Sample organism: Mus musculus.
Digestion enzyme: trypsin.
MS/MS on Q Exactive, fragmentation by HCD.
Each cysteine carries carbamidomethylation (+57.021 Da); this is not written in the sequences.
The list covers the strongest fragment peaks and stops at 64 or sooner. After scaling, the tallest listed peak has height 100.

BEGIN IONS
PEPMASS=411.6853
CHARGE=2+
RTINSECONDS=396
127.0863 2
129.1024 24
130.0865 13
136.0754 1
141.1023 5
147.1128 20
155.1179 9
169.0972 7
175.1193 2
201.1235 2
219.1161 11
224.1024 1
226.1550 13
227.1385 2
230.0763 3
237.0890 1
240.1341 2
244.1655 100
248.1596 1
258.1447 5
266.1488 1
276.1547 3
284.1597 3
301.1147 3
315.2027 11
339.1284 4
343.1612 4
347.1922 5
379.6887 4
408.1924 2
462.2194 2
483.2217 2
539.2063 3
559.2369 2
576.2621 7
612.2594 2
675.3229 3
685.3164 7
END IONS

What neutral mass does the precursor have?
That works out to 821.356 Da: (m/z − 1.00728) × 2.

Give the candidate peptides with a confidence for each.
M(ox)VNDAEK
Certainty: near certain

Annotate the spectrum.
y1 at 147.1128 | y2 at 276.1547 | y3 at 347.1922 | y4 at 462.2194 | y5 at 576.2621 | y1-18 at 129.1024 | y1-17 at 130.0865 | y2-18 at 258.1447 | y5-17 at 559.2369 | b5-64 at 483.2217 | b6-64 at 612.2594 | a2 at 219.1161 | precursor-64^2 at 379.6887 | NDA internal at 301.1147